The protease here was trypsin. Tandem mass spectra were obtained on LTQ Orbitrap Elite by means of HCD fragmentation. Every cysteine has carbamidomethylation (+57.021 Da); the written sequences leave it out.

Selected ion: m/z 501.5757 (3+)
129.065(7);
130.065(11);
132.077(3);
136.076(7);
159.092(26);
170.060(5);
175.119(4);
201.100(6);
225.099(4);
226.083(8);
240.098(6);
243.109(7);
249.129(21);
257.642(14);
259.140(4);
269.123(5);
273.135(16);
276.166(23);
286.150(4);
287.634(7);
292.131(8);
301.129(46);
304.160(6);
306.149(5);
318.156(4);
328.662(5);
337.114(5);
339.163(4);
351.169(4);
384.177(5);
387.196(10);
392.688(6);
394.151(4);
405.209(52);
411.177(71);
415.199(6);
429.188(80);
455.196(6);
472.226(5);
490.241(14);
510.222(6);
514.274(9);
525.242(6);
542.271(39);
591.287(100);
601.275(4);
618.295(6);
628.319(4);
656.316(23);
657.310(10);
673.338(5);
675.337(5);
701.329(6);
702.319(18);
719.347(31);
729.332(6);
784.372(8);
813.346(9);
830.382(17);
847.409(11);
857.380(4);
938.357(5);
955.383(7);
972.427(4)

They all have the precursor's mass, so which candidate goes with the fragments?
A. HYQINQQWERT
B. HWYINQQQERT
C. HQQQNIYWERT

Candidate A: HYQINQQWERT. The counts of b and y ions that match are 12 for A, 2 for B and 3 for C.

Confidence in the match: 0.99
Interpreted peaks: y4 at 591.287, b3 at 429.188, b3-H2O at 411.177, y3 at 405.209, b2 at 301.129, b4 at 542.271, y5 at 719.347, imm. W at 159.092, y2 at 276.166, b5 at 656.316, y5-NH3 at 702.319, y6-NH3 at 830.382, a2 at 273.135, y6 at 847.409, y3-H2O at 387.196, a4 at 514.274, internal YQ at 292.131, b6 at 784.372, y4-NH3 2+ at 287.634, internal NQ at 243.109, imm. Y at 136.076, y6-H2O 2+ at 415.199, b6 2+ at 392.688, y5-H2O at 701.329, b4-NH3 at 525.242, b5 2+ at 328.662, b6-NH3 2+ at 384.177, y7-H2O 2+ at 472.226, y5-H2O 2+ at 351.169, y2-NH3 at 259.140, internal ER at 286.150, a5 at 628.319